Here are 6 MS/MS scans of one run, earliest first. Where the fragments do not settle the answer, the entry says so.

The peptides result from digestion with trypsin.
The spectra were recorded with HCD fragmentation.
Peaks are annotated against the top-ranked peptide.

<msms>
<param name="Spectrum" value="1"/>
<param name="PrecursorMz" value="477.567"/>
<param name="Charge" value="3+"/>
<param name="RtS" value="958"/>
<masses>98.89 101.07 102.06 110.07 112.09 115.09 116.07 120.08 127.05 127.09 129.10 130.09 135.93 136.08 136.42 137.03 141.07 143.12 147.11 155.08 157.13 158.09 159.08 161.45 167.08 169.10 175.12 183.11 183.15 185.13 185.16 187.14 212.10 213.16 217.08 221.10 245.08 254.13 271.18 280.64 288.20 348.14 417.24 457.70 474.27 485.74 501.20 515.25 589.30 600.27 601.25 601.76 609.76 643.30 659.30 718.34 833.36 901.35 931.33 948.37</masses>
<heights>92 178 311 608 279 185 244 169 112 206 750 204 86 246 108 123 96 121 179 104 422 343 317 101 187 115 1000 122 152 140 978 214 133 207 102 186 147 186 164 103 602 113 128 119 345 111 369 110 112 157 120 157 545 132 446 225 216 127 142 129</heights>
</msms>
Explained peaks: y1 +R 175.12; y2 +L 288.20; y3 +E[Carbamidomethyl] 474.27; y5 +DE 718.34; y6 +D 833.36; b2 +LA 185.13; y1-NH3 158.09; y2-NH3 271.18; a2 157.13; imm Q 101.07; imm E 102.06; imm R-NH3 112.09
Possible sequences:
1. LARQEDDEE[Carbamidomethyl]LR	very weak, 35%
2. LARQEDDE[Carbamidomethyl]ELR	very weak, 25%
3. LARQEDD[Carbamidomethyl]EELR	very weak, 15%

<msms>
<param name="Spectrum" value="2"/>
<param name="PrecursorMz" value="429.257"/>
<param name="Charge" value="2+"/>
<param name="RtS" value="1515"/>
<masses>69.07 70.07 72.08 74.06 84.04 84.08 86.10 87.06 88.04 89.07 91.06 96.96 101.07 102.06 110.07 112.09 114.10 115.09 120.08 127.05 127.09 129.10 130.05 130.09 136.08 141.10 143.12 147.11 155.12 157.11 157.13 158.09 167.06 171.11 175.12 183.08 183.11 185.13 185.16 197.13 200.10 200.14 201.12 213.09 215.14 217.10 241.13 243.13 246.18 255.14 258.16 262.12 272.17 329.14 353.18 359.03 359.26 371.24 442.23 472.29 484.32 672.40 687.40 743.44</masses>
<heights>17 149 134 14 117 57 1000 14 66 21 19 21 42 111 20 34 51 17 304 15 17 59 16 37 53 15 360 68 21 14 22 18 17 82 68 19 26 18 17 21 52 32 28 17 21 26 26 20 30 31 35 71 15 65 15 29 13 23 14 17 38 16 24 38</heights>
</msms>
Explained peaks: y1 +K 147.11; y2 +V 246.18; y3 +L 359.26; y6 +AQ[Deamidated]Q 687.40; b2 +GL 171.11; y1-H2O 129.10; y1-NH3 130.09; b4-H2O 353.18; a2 143.12; LA-CO internal 157.13; LA internal 185.13; AQ[Deamidated]Q internal 329.14; LAQ[Deamidated]Q internal 442.23; imm V 72.08; imm Q-NH3 84.04; imm K-NH3 84.08; imm L/I 86.10; imm Q 101.07
Possible sequences:
1. GLAQ[Deamidated]QLVK	very weak, 15%
2. GLAQQ[Deamidated]LVK	very weak, 10%

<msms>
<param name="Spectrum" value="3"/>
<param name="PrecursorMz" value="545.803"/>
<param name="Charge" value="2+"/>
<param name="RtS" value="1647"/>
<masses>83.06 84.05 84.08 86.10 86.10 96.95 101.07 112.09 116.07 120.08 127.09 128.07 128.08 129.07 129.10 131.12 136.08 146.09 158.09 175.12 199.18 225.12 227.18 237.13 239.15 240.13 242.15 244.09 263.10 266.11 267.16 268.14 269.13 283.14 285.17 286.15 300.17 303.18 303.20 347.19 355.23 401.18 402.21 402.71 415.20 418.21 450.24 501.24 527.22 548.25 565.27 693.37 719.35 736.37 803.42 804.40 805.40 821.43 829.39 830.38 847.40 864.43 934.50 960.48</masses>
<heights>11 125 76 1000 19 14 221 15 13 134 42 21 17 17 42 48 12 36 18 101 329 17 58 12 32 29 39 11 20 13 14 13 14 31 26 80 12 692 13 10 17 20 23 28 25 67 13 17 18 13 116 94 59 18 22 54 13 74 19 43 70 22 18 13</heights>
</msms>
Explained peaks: y1 +R 175.12; y2 +Q 303.18; y3 +D 418.21; y4 +F 565.27; y4^2 283.14; b2 +LI 227.18; b3 +Q 355.23; y1-NH3 158.09; y2-H2O 285.17; y2-NH3 286.15; y3-NH3 401.18; y4-NH3 548.25; a2 199.18; IQ internal 242.15; DQ internal 244.09; FD internal 263.10; imm Q-NH3 84.05; imm L/I 86.10; imm Q 101.07; imm R-NH3 112.09; imm F 120.08
Possible sequences:
1. LIQLGFDQR selected as M+1	weak, 60%
2. LIQ[Deamidated]LGFDQR	very weak, 30%

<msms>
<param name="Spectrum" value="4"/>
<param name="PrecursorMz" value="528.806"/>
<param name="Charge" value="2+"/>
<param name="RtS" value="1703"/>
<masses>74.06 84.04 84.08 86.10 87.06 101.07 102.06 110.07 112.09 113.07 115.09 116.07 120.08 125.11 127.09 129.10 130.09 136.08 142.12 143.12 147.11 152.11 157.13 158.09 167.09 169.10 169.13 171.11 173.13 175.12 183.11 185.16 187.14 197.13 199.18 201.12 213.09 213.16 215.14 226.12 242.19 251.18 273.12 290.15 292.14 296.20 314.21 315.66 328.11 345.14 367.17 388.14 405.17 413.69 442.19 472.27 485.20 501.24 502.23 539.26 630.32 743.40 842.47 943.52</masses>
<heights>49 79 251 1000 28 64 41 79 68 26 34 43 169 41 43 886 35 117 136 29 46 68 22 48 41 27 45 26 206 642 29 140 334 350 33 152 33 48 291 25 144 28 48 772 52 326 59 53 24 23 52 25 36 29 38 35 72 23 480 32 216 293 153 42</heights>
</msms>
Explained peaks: y1 +R 175.12; y2 +D 290.15; y3 +D 405.17; y4 +P 502.23; y5 +K 630.32; y5^2 315.66; y6 +L 743.40; y7 +V 842.47; y8 +T 943.52; y8^2 472.27; b2 +LT 215.14; b3 +V 314.21; y1-NH3 158.09; y2-NH3 273.12; y3-NH3 388.14; y4-NH3 485.20; b2-H2O 197.13; b3-H2O 296.20; a2 187.14; TV-CO internal 173.13; TV-H2O internal 183.11; VL-CO internal 185.16; TV internal 201.12; PD internal 213.09; VL internal 213.16; LK internal 242.19; PDD internal 328.11; imm T 74.06; imm K-NH3 84.08; imm L/I 86.10; imm R-NH3 112.09
Possible sequences:
1. LTVLKPDDR	very strong, 99%
Formula: C46H81N13O15

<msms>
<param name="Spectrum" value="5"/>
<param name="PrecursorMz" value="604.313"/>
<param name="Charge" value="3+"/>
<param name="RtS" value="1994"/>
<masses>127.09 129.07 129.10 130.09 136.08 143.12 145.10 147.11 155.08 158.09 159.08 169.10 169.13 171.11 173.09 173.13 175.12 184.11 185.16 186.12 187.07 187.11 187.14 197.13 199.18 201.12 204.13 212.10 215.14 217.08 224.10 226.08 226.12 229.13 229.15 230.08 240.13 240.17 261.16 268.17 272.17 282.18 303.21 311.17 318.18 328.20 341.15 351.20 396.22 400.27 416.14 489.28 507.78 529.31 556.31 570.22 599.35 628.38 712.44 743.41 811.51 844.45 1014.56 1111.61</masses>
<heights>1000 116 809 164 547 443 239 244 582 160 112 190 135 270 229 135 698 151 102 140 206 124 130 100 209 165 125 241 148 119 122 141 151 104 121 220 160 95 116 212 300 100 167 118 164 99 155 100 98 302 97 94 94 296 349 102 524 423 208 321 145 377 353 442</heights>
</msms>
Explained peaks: y1 +R 175.12; y2 +P 272.17; y3 +K 400.27; y4 +E 529.31; y5 +V 628.38; y6 +D 743.41; y7 +T 844.45; y9 +GL 1014.56; y9^2 507.78; y10 +P 1111.61; y10^2 556.31; b2 +K[Carbamyl]G 229.13; y1-NH3 158.09; b2-NH3 212.10; b3-NH3 341.15; b5-NH3 570.22; LPG internal 268.17; GEND internal 416.14
Possible sequences:
1. K[Carbamyl]GENDLPGLTDVEKPR	weak, 55%
2. [Carbamyl]-KGENDLPGLTDVEKPR	very weak, 35%

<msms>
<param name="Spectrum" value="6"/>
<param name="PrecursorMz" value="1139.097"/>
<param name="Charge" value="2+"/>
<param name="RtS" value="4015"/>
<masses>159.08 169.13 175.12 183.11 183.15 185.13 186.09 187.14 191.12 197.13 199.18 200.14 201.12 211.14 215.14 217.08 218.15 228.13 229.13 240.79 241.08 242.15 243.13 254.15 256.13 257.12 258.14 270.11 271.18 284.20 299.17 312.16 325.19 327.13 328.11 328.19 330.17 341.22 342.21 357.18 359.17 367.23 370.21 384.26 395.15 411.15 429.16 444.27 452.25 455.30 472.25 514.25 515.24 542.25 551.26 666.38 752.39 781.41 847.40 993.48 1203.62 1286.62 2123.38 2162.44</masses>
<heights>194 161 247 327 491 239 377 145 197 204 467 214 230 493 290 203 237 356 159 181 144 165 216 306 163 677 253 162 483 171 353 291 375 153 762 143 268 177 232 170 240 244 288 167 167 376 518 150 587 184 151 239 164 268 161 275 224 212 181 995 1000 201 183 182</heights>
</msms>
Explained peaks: y2 +AK 218.15; y4 +SF 452.25; y6 +TL 666.38; y7 +D 781.41; y9 +PD 993.48; y11 +PL 1203.62; b3 +LLG 284.20; b4 +G 341.22; y2-H2O 200.14; y2-NH3 201.12; a2 199.18; GGA internal 186.09; LGG internal 228.13; GVP internal 254.15; GGAA internal 257.12; TGV internal 258.14; LGGA internal 299.17; DTL-H2O internal 312.16; PDD internal 328.11; DTL internal 330.17; GVPL internal 367.23; PDDT internal 429.16; PDDTL internal 542.25
Possible sequences:
1. LLGGAAFDATGVPLPDDTLSFAK selected as M+1	strong, 90%
Formula: C104H162N24O33